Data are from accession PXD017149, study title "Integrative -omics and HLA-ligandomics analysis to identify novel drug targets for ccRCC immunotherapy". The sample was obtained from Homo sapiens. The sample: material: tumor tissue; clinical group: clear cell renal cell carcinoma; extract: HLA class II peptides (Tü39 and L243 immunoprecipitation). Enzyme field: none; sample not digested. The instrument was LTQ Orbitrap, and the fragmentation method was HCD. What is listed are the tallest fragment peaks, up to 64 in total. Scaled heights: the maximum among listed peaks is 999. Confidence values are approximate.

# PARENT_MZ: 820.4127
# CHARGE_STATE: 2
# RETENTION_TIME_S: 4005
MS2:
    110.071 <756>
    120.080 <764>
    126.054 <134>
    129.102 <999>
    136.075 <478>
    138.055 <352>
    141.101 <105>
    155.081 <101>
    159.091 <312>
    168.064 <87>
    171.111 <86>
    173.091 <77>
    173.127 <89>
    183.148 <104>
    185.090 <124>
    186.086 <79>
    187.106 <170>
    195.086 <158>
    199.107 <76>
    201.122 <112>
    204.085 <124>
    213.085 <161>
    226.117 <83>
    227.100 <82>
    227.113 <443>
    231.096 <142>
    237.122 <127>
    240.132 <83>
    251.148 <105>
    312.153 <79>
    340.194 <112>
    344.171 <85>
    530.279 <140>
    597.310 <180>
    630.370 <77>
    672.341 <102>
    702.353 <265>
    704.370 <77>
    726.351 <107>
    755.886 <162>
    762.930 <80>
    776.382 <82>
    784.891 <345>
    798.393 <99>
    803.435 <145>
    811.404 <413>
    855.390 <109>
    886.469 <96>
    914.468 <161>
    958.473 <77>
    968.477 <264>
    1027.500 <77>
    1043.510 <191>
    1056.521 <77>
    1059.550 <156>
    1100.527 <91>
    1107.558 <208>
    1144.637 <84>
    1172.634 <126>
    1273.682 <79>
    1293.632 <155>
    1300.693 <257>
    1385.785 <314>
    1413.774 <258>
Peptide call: ETVWRLEEFGRFA
Estimated confidence: very high, 99%
Calculated monoisotopic mass: 1638.8154 Da
Mass error: -2.8 ppm
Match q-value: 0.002
Organism: Homo sapiens
Neutral mass: 1638.811 Da
Stretches of unproven order: V3-R5, F9-R11, F12-A13
Explained peaks: 237.122 -> y2 +FA, 597.310 -> y5 +FGR, 726.351 -> y6 +E, 855.390 -> y7 +E, 968.477 -> y8 +L, 755.886 -> y12++, 231.096 -> b2 +ET, 672.341 -> b5 +VWR, 914.468 -> b7 +LE, 1043.510 -> b8 +E, 702.353 -> b11++ +FGR, 1107.558 -> y9-NH3, 1293.632 -> y10-NH3, 213.085 -> b2-H2O, 312.153 -> b3-H2O, 886.469 -> a7, 811.404 -> p-H2O++, 120.080 -> F immonium, 159.091 -> W immonium